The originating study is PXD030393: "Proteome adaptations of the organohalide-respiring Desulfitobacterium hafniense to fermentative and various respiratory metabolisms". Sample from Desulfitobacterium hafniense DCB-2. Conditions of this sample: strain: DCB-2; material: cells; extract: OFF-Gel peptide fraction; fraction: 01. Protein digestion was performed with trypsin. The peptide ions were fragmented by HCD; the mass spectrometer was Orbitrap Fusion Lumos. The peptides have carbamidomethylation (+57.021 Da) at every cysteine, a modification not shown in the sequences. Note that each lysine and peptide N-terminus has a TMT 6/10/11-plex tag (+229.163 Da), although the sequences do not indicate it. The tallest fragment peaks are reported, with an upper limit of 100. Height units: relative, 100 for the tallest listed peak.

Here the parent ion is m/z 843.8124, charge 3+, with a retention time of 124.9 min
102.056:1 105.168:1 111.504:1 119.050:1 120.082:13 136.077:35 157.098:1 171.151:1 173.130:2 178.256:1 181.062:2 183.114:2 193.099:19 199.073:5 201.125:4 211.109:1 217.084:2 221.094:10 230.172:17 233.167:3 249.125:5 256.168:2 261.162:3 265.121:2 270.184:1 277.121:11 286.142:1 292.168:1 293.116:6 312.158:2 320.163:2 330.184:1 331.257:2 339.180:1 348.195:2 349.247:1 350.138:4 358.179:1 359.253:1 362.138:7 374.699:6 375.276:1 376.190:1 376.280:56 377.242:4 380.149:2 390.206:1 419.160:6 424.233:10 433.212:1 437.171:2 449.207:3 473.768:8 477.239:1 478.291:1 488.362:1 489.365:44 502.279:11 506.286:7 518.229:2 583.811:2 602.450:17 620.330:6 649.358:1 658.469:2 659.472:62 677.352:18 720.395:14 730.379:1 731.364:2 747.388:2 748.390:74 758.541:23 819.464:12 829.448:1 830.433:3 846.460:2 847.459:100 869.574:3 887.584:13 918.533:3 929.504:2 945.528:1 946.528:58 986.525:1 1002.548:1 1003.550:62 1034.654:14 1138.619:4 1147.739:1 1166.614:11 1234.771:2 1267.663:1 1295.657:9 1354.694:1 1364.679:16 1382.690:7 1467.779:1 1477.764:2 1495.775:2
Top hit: FENGAVVGYESLFEVGLIK (prob. 99%)
PTMs: only the fixed ones
Backbone bonds with an ion: 18 of 18
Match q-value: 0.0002
Source protein: Large ribosomal subunit protein uL15 (rplO, B8G1Y5)
Residues: 86-104
Observed mass: 2528.415 Da
Fragment assignments: 847.459 is b6, 748.390 is b5, 1003.550 is b8, 659.472 is y4, 946.528 is b7, 376.280 is y1, 489.365 is y2, 136.077 is Y immonium, 758.541 is y5, 193.099 is int(GY-CO), 677.352 is b4, 230.172 is intact tag, 602.450 is y3, 1364.679 is b11-H2O, 720.395 is a5, 1034.654 is y7, 120.082 is F immonium, 887.584 is y6, 819.464 is a6, 277.121 is int(FE), 1166.614 is b9, 221.094 is int(GY), 1295.657 is b10, 362.138 is int(YES-H2O), 1382.690 is b11, 506.286 is b2, 620.330 is b3, 293.116 is int(YE), 199.073 is int(ES-H2O), 249.125 is int(FE-CO), 1138.619 is a9, 350.138 is int(GYE), 377.242 is b1, 201.125 is int(SL), 233.167 is int(LF-CO), 869.574 is y6-H2O, 261.162 is int(LF), 918.533 is y15-NH3++, 449.207 is int(VGYE), 830.433 is b6-NH3, 173.130 is int(SL-CO), 320.163 is int(VGY), 380.149 is int(YES), 256.168 is int(VVG), 1234.771 is y9, 437.171 is int(GYES), 1495.775 is b12, 265.121 is int(YE-CO), 348.195 is int(SLF), 183.114 is int(SL-H2O), 217.084 is int(ES), 1477.764 is b12-H2O, 731.364 is b5-NH3, 929.504 is b7-NH3, 1267.663 is a10, 986.525 is b8-NH3, 829.448 is b6-H2O, 433.212 is int(FEVG), 349.247 is a1, 1354.694 is a11, 1147.739 is y8, 730.379 is b5-H2O, 286.142 is int(EVG), 102.056 is E immonium, 157.098 is int(VG), 478.291 is a2, 359.253 is y1-NH3, 1467.779 is a12, 390.206 is int(LFE), 270.184 is int(AVV), 649.358 is a4, 477.239 is int(ESLF), 376.190 is int(FEV), 358.179 is int(FEV-H2O), 330.184 is int(SLF-H2O)